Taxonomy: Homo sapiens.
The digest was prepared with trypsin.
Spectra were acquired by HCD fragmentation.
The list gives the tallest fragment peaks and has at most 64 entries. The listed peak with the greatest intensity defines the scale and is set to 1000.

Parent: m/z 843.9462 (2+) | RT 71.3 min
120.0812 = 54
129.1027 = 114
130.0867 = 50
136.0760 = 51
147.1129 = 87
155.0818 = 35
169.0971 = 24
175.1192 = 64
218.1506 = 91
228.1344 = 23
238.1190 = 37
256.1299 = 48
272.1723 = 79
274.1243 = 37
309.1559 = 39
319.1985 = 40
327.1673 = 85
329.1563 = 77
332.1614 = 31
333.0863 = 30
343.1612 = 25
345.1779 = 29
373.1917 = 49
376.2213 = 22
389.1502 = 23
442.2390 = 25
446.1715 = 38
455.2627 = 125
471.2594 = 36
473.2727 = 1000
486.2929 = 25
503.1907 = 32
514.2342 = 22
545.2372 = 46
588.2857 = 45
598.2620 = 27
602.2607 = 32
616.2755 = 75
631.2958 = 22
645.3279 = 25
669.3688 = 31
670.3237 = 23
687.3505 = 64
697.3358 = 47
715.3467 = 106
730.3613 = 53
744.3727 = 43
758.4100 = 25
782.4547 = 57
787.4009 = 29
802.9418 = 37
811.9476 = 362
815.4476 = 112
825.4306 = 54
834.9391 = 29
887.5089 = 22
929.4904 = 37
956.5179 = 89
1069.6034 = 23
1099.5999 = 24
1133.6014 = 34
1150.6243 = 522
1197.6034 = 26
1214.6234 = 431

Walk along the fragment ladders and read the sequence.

The precursor sits at m/z 843.9462 with charge 2+, so the neutral mass is 1685.878 Da.

y series | from C-terminus | start H2O + H+ (19.018):
y1 147.1129: +128.0951 = K
y2 218.1506: +71.0377 = A
y3 319.1985: +101.0479 = T
y4 376.2213: +57.0228 = G
y5 473.2727: +97.0514 = P
y7 645.3279: +172.0552 = a mass that would fit D + G
y8 758.4100: +113.0821 = L/I
What is left from the last y ion to MH+: 928.48 = a gap of unknown composition

b series, reading in from the N-terminus, initial value a proton (1.007):
b ion 329.1563: +328.1490 = a gap of unknown composition
b ion 442.2390: +113.0827 = L/I
b ion 669.3688: +227.1298 = a mass that would fit A + R, or L/I + N, or Q + V
b ion 782.4547: +113.0859 = L/I
b ion 929.4904: +147.0357 = M(+15.99)
b ion 1099.5999: +170.1095 = a mass that would fit A + V, or G + L/I
b ion 1214.6234: +115.0235 = D

Across the two ladders, b 1099.5999 to the complement of y 645.3279: 57.04 = G

Together the steps give [328.1490 Da]L[227.1298 Da]LM[Oxidation]LGDPGTAK, with each open stretch written as its mass. Leu and Ile weigh the same, so both are written L.

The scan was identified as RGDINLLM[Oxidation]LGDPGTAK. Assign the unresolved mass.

RGD accounts for the 328.1490 gap (calc. 328.150).
NL accounts for the 227.1298 gap (calc. 227.127).
Peptide mass: 1685.877 Da (calculated).

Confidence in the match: very strong
Peak identities: {"147.1129": "y1 +K", "218.1506": "y2 +A", "319.1985": "y3 +T", "376.2213": "y4 +G", "473.2727": "y5 +P", "645.3279": "y7 +GD", "758.4100": "y8 +L", "329.1563": "b3 +RGD", "442.2390": "b4 +I", "669.3688": "b6 +NL", "782.4547": "b7 +L", "929.4904": "b8 +M[Oxidation]", "1099.5999": "b10 +LG", "1214.6234": "b11 +D", "129.1027": "y1-H2O", "130.0867": "y1-NH3", "455.2627": "y5-H2O", "1150.6243": "b11-CH4SO", "1197.6034": "b11-NH3", "811.9476": "prec-CH4SO++", "834.9391": "prec-H2O++", "155.0818": "int PG", "228.1344": "int IN", "238.1190": "int PGT-H2O", "256.1299": "int PGT", "327.1673": "int PGTA", "343.1612": "int DIN"}